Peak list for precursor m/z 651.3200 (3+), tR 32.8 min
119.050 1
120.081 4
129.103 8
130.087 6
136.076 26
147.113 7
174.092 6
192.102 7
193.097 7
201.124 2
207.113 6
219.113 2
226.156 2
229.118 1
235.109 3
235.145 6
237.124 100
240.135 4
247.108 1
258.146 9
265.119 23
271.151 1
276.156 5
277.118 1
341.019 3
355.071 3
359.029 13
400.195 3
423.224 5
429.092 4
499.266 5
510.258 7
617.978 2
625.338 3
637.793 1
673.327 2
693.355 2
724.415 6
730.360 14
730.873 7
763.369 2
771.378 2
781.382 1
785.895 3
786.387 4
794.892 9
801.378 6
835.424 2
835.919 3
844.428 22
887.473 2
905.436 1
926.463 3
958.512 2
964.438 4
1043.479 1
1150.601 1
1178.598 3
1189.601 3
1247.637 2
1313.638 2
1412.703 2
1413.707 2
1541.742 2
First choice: TYVENRPKYAGYSFEK - 90%
Mods: none
Molecular formula: C90H130N22O27
Calculated monoisotopic mass: 1950.9476 Da
Mass error: -4.8 ppm
Intensity explained: 71%
Cleavages seen: 10 of 15
Protein: Mitogen-activated protein kinase 8 (MAPK8, P45983)
Location: 258-273
Species: Homo sapiens
Observed mass: 1950.938 Da
Residues whose order the peaks leave open: T1-Y2, E4-R6, P7-K8, A10-G11
Assignments: 147.11 [y(1)] | 276.16 [y(2)] | 423.22 [y(3)] | 510.26 [y(4)] | 673.33 [y(5)] | 801.38 [y(7)] | 964.44 [y(8)] | 1189.60 [y(10)] | 794.89 [y(13) 2+] | 844.43 [y(14) 2+] | 265.12 [b(2)] | 763.37 [b(6)] | 129.10 [y(1)-H2O] | 130.09 [y(1)-NH3] | 258.15 [y(2)-H2O] | 785.90 [y(13)-H2O 2+] | 786.39 [y(13)-NH3 2+] | 835.42 [y(14)-H2O 2+] | 835.92 [y(14)-NH3 2+] | 247.11 [b(2)-H2O] | 237.12 [a(2)] | 201.12 [int(VE-CO)] | 207.11 [int(YA-CO)] | 226.16 [int(PK)] | 229.12 [int(VE)] | 235.11 [int(YA)] | 271.15 [int(NR)] | 277.12 [int(FE)] | 400.20 [int(ENR)] | 499.27 [int(VENR)] | 120.08 [immonium F] | 136.08 [immonium Y]

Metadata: In terms of species, the sample is from Homo sapiens. Digestion: trypsin. MS/MS fragmentation: HCD.